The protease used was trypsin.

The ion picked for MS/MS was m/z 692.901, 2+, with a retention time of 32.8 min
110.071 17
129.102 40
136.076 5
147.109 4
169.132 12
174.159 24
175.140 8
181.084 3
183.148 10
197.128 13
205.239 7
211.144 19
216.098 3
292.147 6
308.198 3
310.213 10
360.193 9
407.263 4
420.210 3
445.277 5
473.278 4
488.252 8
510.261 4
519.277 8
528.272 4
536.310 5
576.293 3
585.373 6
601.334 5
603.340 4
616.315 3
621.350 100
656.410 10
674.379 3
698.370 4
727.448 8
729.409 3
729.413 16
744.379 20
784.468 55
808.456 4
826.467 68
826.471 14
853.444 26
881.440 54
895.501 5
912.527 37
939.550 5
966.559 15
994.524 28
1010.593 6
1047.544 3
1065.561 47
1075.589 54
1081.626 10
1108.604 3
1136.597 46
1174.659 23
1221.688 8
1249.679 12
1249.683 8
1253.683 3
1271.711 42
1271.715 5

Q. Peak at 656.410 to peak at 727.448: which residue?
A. The residue matching the gap of 71.038 is alanine (A), residue mass 71.037.

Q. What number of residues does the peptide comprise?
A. 13 residues in total.

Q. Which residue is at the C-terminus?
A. R, arginine.

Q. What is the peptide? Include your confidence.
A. {"IPVYQGAATPLVR": 0.99}

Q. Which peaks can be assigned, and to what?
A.
m/z 784.468: y8
m/z 1075.589: y10
m/z 1271.711: y12
m/z 912.527: y9
m/z 1174.659: y11
m/z 211.144: b2
m/z 310.213: b3
m/z 183.148: a2
m/z 656.410: y6
m/z 360.193: int. PVY
m/z 727.448: y7
m/z 488.252: int. PVYQ
m/z 585.373: y5
m/z 895.501: y9-NH3
m/z 601.334: b5
m/z 136.076: imm. Y
m/z 473.278: b4